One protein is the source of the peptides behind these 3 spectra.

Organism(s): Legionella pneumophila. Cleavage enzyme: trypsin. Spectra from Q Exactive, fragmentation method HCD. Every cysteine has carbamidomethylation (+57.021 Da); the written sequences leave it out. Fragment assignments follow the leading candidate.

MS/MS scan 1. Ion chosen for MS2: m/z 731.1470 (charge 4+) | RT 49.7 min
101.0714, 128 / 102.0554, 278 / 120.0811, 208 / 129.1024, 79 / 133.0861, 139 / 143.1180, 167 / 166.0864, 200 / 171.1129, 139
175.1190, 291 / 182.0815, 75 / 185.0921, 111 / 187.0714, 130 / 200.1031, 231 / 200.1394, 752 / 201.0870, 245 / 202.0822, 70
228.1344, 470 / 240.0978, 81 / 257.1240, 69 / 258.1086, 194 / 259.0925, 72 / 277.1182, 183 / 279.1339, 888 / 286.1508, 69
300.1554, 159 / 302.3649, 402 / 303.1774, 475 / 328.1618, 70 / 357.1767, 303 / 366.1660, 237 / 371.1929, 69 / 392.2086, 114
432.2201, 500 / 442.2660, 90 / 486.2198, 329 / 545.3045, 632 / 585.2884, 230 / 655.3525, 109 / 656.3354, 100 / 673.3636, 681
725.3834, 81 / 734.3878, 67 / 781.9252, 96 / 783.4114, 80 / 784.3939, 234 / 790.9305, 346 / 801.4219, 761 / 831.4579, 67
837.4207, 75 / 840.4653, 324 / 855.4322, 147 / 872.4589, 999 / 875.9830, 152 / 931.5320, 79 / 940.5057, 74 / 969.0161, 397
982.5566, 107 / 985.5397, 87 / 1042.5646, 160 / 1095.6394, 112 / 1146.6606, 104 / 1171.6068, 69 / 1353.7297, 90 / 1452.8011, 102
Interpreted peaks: 872.4589 y7, 801.4219 y6, 200.1394 a2, 673.3636 y5, 545.3045 y4, 432.2201 y3, 303.1774 y2, 228.1344 b2, 969.0161 b18(2+), 790.9305 b14(2+), 486.2198 b4, 840.4653 b15(2+), 357.1767 b3, 175.1190 y1, 102.0554 immonium E, 201.0870 internal AE, 784.3939 y6-NH3, 200.1031 internal AQ, 585.2884 b5, 258.1086 internal EQ, 143.1180 internal VA-CO, 1042.5646 y9, 300.1554 internal LDA, 875.9830 b16(2+), 855.4322 y7-NH3, 171.1129 internal VA, 187.0714 internal DA, 101.0714 immonium Q, 392.2086 y6-H2O(2+), 655.3525 y5-H2O, 656.3354 y5-NH3, 781.9252 b14-H2O(2+), 985.5397 y8, 240.0978 internal EQ-H2O, 725.3834 b13-H2O(2+), 783.4114 y6-H2O, 940.5057 b17(2+), 259.0925 internal EE, 328.1618 internal AQQ, 286.1508 y2-NH3, 371.1929 internal QLE, 257.1240 internal QQ, 1171.6068 y10, 734.3878 b13(2+), 831.4579 b15-H2O(2+)
Match: NIEEVKKPELDATLVAEGIAQQLEQR
Probability correct: 99%
Could also be: none

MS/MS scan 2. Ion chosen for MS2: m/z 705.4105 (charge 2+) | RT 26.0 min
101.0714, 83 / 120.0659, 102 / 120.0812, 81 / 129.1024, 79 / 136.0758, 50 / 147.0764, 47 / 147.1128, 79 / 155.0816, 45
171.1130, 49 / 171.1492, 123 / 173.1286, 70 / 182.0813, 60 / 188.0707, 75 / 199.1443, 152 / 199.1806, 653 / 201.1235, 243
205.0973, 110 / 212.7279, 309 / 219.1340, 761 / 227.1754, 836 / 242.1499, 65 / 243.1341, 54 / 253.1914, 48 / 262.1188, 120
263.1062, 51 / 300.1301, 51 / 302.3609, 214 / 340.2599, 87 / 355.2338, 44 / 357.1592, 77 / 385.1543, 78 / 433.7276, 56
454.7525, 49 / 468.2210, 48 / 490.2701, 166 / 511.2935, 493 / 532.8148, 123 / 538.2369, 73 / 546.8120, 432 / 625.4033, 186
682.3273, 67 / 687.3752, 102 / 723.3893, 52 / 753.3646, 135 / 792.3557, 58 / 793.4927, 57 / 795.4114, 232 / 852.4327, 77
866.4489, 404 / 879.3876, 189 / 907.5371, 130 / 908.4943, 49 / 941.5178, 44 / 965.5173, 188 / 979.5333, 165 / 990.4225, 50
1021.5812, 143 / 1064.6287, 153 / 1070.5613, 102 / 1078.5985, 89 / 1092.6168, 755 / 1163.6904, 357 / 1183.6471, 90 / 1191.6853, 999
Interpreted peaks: 1191.6853 b11, 227.1754 b2, 219.1340 y2, 1092.6168 b10, 199.1806 a2, 511.2935 b9(2+), 546.8120 b10(2+), 1163.6904 a11, 201.1235 y2-H2O, 625.4033 b5, 1064.6287 a10, 199.1443 internal VV, 1021.5812 b9, 907.5371 b8, 171.1492 internal VV-CO, 120.0659 y1, 1070.5613 y10, 1183.6471 y11, 340.2599 b3, 793.4927 b7, 243.1341 internal IE, 300.1301 internal ANN, 171.1130 internal AV, 468.2210 internal PANNA, 941.5178 y9
Match: ILIERPANNAVVT
Probability correct: 99%
Could also be: none

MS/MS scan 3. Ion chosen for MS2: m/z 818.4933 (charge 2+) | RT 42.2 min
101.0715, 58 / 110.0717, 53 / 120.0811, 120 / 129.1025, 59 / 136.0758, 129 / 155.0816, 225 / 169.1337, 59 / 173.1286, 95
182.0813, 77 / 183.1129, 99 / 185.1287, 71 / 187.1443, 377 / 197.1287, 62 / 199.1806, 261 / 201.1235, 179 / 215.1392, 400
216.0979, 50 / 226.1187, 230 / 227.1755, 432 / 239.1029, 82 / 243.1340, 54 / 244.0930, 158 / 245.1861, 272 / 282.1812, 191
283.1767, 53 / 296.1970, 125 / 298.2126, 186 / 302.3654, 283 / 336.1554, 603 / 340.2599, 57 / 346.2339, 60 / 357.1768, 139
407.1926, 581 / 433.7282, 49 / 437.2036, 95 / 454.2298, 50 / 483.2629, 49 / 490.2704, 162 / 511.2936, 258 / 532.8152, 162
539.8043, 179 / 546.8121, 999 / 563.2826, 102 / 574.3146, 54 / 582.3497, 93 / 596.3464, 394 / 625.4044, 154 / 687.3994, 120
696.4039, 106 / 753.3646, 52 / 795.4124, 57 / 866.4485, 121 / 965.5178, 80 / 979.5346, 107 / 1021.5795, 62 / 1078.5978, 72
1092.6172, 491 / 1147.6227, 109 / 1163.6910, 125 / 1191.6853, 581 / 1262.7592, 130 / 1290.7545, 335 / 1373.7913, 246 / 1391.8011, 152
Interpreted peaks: 546.8121 b10(2+), 1191.6853 b11, 1092.6172 b10, 227.1755 b2, 215.1392 internal TI, 596.3464 b11(2+), 187.1443 internal TI-CO, 1290.7545 b12, 245.1861 y2, 199.1806 a2, 511.2936 b9(2+), 1373.7913 b13-H2O, 201.1235 internal VT, 625.4044 b5, 1391.8011 b13, 1262.7592 a12, 1163.6910 a11, 687.3994 b13-H2O(2+), 696.4039 b13(2+), 183.1129 internal VT-H2O, 173.1286 internal VT-CO, 197.1287 internal TI-H2O, 1021.5795 b9, 346.2339 y3, 340.2599 b3, 243.1340 internal IE
Match: ILIERPANNAVVTIL
Probability correct: 99%
Could also be: none

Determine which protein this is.
Small ribosomal subunit protein uS3 (rpsC, Q5ZYN7).

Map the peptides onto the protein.
ILIERPANNAVVT (54-66), ILIERPANNAVVTIL (54-68), NIEEVKKPELDATLVAEGIAQQLEQR (101-126).

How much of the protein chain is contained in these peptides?
Coverage 19% (41/218 residues).